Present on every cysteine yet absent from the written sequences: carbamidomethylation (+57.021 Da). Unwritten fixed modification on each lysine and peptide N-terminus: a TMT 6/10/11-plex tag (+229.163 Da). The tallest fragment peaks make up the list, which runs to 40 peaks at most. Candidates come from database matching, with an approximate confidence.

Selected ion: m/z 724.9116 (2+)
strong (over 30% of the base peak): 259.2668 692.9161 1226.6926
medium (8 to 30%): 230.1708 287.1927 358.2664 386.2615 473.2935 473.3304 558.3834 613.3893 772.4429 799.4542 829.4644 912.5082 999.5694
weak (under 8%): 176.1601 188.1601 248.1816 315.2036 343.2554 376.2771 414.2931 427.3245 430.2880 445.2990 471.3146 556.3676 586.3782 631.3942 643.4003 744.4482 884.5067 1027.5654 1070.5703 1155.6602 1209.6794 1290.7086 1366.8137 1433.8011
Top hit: GVSIGEGM(+15.99)PK 0.99
PTMs: oxidation on M8; Calculated monoisotopic mass: 1447.8110 Da; Error: -1.7 ppm; Explained intensity: 58%; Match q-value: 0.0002; Protein match: 3-dehydroquinate dehydratase (aroD, P35146); Protein positions: 8-17; Observed mass: 1447.809 Da; Residues whose order the peaks leave open: none
Annotation: 692.9161 (parent-CH4SO++); 473.3304 (y2); 230.1708 (whole tag); 829.4644 (b7); 473.2935 (b3); 358.2664 (a2); 799.4542 (y6-CH4SO); 912.5082 (b8-CH4SO); 386.2615 (b2); 558.3834 (a4); 772.4429 (b6); 287.1927 (b1); 613.3893 (y4-CH4SO); 999.5694 (y8-CH4SO); 586.3782 (b4); 744.4482 (a6); 643.4003 (b5); 376.2771 (y1); 445.2990 (a3); 556.3676 (y3-CH4SO)

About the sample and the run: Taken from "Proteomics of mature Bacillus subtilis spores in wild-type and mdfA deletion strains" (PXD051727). Species: Bacillus subtilis PY79. The peptides result from digestion with trypsin. MS/MS acquired on Orbitrap Fusion.